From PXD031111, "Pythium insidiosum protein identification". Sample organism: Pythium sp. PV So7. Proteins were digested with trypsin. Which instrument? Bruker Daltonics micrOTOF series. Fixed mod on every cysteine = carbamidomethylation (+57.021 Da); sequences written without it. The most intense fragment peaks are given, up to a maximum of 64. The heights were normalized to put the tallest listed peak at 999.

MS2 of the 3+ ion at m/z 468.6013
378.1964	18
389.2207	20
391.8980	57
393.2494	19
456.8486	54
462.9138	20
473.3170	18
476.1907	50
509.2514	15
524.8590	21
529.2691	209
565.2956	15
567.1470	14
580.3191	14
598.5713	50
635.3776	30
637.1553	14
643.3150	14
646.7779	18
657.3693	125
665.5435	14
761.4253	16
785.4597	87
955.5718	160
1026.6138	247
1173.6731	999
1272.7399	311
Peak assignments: 529.2691 = y4, 657.3693 = y5 +K, 785.4597 = y6 +K, 955.5718 = y8 +GL, 1026.6138 = y9 +A, 1173.6731 = y10 +F, 391.8980 = y10+++, 1272.7399 = y11 +V, 389.2207 = FAGL internal
Sequence: MVFAGLKKPQER
Certainty: 99%
Monoisotopic mass: 1402.7755 Da; Precursor mass error: +4.7 ppm; Explained intensity: 84%; Cleavages seen: 7 of 11; Residues the ladder does not order: G5-L6, P9-R12